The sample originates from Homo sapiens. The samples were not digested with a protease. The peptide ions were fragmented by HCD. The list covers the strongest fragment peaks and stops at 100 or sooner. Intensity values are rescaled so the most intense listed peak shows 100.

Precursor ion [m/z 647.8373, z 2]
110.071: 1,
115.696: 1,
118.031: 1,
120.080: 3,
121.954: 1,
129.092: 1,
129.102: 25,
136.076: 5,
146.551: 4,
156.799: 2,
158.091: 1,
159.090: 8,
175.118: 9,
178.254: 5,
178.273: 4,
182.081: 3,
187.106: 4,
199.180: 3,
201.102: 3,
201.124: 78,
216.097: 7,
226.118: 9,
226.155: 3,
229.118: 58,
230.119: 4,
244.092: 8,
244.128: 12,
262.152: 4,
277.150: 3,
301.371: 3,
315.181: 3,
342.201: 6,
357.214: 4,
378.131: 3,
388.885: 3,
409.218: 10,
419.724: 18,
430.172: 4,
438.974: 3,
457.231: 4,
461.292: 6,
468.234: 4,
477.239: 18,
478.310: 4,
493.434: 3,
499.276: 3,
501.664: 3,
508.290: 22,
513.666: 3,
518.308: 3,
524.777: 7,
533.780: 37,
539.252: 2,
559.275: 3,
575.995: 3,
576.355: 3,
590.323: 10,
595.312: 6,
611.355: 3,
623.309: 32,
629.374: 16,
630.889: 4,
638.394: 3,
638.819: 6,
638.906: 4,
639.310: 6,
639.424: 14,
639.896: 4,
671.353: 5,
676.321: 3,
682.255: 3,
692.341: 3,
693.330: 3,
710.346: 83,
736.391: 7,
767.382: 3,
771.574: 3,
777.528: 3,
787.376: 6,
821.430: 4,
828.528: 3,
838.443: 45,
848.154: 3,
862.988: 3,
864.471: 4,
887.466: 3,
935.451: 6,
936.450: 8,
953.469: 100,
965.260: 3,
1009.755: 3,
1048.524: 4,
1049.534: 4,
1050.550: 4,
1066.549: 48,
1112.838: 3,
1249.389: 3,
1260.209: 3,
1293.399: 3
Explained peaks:
| m/z | ion |
|---|---|
| 175.118 | y1 |
| 262.152 | y2 |
| 409.218 | y3 |
| 508.290 | y4 |
| 623.309 | y5 |
| 710.346 | y6 |
| 838.443 | y7 |
| 419.724 | y7 2+ |
| 953.469 | y8 |
| 477.239 | y8 2+ |
| 1066.549 | y9 |
| 533.780 | y9 2+ |
| 590.323 | y10 2+ |
| 229.118 | b2 |
| 342.201 | b3 |
| 457.231 | b4 |
| 787.376 | b7 |
| 158.091 | y1-NH3 |
| 692.341 | y6-H2O |
| 693.330 | y6-NH3 |
| 935.451 | y8-H2O |
| 936.450 | y8-NH3 |
| 468.234 | y8-H2O 2+ |
| 1049.534 | y9-NH3 |
| 524.777 | y9-H2O 2+ |
| 201.124 | a2 |
| 638.819 | prec-H2O 2+ |
| 244.128 | int DK |
| 357.214 | int IDK |
| 120.080 | imm(F) |
Hits:
1. DIIDKSDVFSR: secure
Chemical formula: C56H91N15O20; Calculated mass: 1293.6565 Da; Precursor mass error: +2.8 ppm; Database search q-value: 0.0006; Protein's organism: Homo sapiens; Observed mass: 1293.660 Da; Stretches of unproven order: none